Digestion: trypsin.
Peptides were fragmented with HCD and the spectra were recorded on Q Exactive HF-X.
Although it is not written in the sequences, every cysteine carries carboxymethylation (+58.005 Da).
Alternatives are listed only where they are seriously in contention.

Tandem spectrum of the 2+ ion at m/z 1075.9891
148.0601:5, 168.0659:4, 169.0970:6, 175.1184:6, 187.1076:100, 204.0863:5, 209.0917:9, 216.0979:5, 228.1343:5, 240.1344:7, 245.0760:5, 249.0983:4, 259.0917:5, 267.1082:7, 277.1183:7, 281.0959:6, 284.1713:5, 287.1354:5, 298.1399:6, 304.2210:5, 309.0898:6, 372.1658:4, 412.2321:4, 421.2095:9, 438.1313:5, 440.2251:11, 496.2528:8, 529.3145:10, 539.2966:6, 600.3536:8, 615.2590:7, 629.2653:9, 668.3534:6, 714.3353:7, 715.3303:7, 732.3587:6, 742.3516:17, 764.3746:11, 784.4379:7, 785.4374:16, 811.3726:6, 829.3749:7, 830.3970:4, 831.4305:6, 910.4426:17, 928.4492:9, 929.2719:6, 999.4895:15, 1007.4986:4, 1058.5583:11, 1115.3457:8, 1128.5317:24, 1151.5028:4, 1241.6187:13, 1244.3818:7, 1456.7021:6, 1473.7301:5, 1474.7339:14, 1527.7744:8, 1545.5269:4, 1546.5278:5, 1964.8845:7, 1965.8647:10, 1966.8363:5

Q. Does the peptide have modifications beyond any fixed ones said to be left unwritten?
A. None to report.

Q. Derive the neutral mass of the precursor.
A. Mass (neutral) 2149.964 Da, computed as (m/z − 1.00728) × 2.

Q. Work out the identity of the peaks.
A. 187.11 y2, 1128.53 b10, 742.35 b6, 910.44 b8-H2O, 999.49 b9, 1241.62 b11, 764.37 b14 2+, 629.27 b5, 928.45 b8, 829.37 b7, 267.11 int HE, 277.12 int FE, 1964.88 b17, 1456.70 b13, 281.10 int CF-CO, 169.10 y2-H2O, 298.14 y3-H2O, 811.37 b7-H2O, 309.09 int CF, 438.13 int CFE, 287.14 int TNA, 216.10 int TN, 372.17 b3, 249.10 int HE-H2O

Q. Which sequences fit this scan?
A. AYHEQLSVAEITNACFEPA, secure

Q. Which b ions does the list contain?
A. b3, b5, b6, b7, b8, b9, b10, b11, b13, b14 and b17.